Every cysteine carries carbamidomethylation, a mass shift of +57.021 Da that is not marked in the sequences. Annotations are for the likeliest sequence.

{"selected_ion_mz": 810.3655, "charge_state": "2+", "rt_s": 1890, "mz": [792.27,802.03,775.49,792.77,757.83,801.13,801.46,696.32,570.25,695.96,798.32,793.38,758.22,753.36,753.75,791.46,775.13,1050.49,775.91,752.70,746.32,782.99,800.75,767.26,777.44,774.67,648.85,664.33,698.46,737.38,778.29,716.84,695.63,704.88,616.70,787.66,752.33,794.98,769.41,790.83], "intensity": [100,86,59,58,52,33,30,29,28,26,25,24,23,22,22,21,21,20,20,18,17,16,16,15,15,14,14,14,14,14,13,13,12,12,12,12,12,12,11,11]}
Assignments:
y5 664.33
y6 +I 777.44
y9 +GSE 1050.49
b5 570.25
b7-H2O 696.32
p-H2O++ 801.13
Candidates:
1. (pyro)-QNVNMGSEINHEHK: 90%
Mods: cyclisation to pyroglutamate on the N-terminus
Calculated mass: 1618.7158 Da
Bonds covered: 3 of 13
Residues the ladder does not order: Q1-M5, G6-E8, N10-K14

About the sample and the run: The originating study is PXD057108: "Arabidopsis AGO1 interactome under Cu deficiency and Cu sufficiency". Sample origin: Arabidopsis thaliana. Conditions of this sample: strain: Col-0; material: seedlings; time: 12 days growth; extract: Strep-Tactin affinity purification of TST-AGO1 complexes. The protease here was trypsin. MS instrument: Orbitrap Fusion | fragmentation: CID. Fragments were measured at unit resolution, so match them within 0.5 m/z.